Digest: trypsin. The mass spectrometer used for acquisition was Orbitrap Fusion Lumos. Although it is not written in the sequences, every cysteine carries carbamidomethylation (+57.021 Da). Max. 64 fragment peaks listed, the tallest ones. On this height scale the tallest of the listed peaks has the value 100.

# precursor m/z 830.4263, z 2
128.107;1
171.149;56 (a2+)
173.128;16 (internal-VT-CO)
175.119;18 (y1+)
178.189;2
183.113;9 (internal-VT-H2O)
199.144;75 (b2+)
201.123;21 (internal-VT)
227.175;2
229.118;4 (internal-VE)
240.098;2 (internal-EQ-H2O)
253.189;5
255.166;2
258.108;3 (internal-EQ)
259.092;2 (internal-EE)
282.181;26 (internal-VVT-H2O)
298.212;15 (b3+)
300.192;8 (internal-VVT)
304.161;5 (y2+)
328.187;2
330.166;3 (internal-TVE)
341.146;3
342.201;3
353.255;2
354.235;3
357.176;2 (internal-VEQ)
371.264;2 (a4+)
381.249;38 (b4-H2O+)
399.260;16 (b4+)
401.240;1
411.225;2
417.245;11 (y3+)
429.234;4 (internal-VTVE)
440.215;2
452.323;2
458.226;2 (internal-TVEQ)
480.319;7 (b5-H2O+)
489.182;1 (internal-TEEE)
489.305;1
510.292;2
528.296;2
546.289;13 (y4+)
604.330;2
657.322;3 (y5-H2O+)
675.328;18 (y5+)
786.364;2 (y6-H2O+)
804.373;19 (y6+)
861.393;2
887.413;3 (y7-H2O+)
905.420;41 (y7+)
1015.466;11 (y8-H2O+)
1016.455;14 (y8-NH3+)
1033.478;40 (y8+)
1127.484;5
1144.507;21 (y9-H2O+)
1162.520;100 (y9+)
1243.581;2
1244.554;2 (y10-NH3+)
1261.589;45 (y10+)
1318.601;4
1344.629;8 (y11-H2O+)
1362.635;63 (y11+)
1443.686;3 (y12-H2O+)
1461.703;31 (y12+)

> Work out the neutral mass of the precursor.
Applying (m/z − 1.00728) × 2 yields 1658.838 Da.

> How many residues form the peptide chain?
The peptide has 14 residues.

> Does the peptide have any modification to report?
No, none to report.

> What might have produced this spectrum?
VVVTVEQTEEELER [confident, 99%]

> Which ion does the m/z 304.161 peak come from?
The ion at m/z 304.161 is y2+, corresponding to the last 2 residues (ER), charge 1+.

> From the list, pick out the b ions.
b2, b3 and b4.

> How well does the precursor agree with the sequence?
Computed m/z 830.4254, giving +1.1 ppm error.